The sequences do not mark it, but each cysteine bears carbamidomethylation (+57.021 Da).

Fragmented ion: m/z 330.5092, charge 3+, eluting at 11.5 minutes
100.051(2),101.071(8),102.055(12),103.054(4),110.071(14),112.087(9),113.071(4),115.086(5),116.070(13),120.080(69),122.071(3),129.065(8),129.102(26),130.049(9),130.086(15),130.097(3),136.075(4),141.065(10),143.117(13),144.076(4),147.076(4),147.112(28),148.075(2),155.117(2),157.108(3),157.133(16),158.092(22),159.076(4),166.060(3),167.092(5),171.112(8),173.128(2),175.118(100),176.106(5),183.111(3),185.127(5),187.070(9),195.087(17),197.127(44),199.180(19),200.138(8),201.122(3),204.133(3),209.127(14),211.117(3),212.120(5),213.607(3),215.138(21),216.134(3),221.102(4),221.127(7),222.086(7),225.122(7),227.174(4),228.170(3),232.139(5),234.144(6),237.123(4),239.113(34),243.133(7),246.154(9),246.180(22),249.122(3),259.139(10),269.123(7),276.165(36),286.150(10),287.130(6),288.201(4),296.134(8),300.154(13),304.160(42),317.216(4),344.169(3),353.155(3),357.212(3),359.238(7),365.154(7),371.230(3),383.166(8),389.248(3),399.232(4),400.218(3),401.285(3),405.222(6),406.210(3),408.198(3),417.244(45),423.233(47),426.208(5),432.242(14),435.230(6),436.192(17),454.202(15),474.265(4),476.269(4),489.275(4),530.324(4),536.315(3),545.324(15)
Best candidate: THGSALFTR (0.99)
Mods: none | Mass error: -3.3 ppm | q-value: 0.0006 | Measured neutral mass: 988.506 Da | Residues whose order the peaks leave open: T1-H2
Matched peaks:
H immonium 110.071
R-NH3 immonium 112.087
F immonium 120.080
y1-H2O 157.108
y1-NH3 158.092
y1 175.118
a2 211.117
y3 2+ 212.120
b2-H2O 221.102
b2 239.113
y2-NH3 259.139
y2 276.165
b3 296.134
int(HGSA) 353.155
b4-H2O 365.154
b4 383.166
y3-H2O 405.222
y3-NH3 406.210
y3 423.233
a5 426.208
b5-H2O 436.192
b5 454.202
y4 536.315

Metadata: Peptides were generated by digestion with trypsin. How were the spectra acquired? On Q Exactive HF, using HCD.